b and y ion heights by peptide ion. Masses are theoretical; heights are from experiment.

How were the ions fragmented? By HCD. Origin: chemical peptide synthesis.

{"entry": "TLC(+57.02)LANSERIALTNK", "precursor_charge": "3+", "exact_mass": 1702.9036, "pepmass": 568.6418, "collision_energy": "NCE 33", "m_z": [147.113, 215.139, 261.156, 362.203, 375.170, 408.259, 475.287, 516.296, 546.325, 573.317, 608.836, 659.409, 665.378, 722.385, 745.393, 801.935, 815.510, 1031.584, 1145.627, 1216.664, 1229.631], "int": [150, 270, 180, 150, 80, 10, 60, 30, 50, 130, 500, 10, 440, 30, 1000, 50, 20, 40, 60, 100, 70], "label": ["y1", "b2", "y2", "y3", "b3", "y7(2+)", "y4", "y9(2+)", "y5", "y10(2+)", "y11(2+)", "y6", "y12(2+)", "b13(2+)", "y13(2+)", "y14(2+)", "y7", "y9", "y10", "y11", "b11"]}

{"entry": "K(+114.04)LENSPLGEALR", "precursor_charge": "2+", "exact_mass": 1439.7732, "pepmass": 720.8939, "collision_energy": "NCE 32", "m_z": [175.119, 288.203, 356.229, 359.240, 485.272, 488.283, 545.304, 599.315, 658.388, 686.347, 755.441, 842.473, 956.516, 1085.559, 1198.643], "int": [160, 40, 160, 130, 220, 30, 120, 60, 30, 90, 640, 370, 530, 1000, 270], "label": ["y1", "y2", "b2", "y3", "b3", "y4", "y5", "b4", "y6", "b5", "y7", "y8", "y9", "y10", "y11"]}

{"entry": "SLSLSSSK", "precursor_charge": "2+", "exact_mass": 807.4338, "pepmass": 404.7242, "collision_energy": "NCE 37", "m_z": [147.113, 201.123, 234.145, 288.155, 321.177, 408.209, 521.293, 608.325], "int": [350, 880, 660, 230, 550, 910, 220, 1000], "label": ["y1", "b2", "y2", "b3", "y3", "y4", "y5", "y6"]}

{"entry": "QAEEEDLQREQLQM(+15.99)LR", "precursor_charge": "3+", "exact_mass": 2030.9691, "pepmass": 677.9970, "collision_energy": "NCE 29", "m_z": [175.119, 200.103, 329.146, 545.295, 563.297, 609.325, 665.867, 676.381, 723.380, 787.901, 804.440, 852.423, 916.944, 933.482, 952.463], "int": [115, 231, 77, 423, 231, 500, 769, 154, 1000, 885, 77, 769, 923, 77, 308], "label": ["y1", "b2", "b3", "y8(2+)", "y4", "y9(2+)", "y10(2+)", "y5", "y11(2+)", "y12(2+)", "y6", "y13(2+)", "y14(2+)", "y7", "y15(2+)"]}

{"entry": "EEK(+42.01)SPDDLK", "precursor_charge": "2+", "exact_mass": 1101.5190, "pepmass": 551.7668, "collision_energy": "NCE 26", "m_z": [147.113, 259.092, 260.197, 375.224, 422.724, 429.198, 487.245, 490.251, 587.304, 674.336, 844.441, 956.421], "int": [90, 50, 210, 70, 250, 70, 30, 50, 1000, 970, 210, 40], "label": ["y1", "b2", "y2", "y3", "y7(2+)", "b3", "y8(2+)", "y4", "y5", "y6", "y7", "b8"]}

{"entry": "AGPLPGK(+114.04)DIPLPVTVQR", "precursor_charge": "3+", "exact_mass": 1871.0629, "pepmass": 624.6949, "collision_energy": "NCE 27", "m_z": [175.119, 226.119, 303.178, 339.203, 350.211, 402.246, 436.255, 455.279, 482.267, 503.294, 530.793, 587.335, 602.362, 699.415, 735.415, 767.441, 812.499, 823.983, 850.442, 872.509, 909.552, 963.526, 1173.663], "int": [20, 170, 10, 130, 490, 30, 20, 90, 20, 170, 80, 50, 80, 1000, 10, 340, 60, 10, 50, 10, 270, 160, 100], "label": ["y1", "b3", "y2", "b4", "y6(2+)", "y3", "b5", "y8(2+)", "b9(2+)", "y4", "b10(2+)", "b11(2+)", "y5", "y6", "b7", "y13(2+)", "y7", "y14(2+)", "b8", "y15(2+)", "y8", "b9", "b11"]}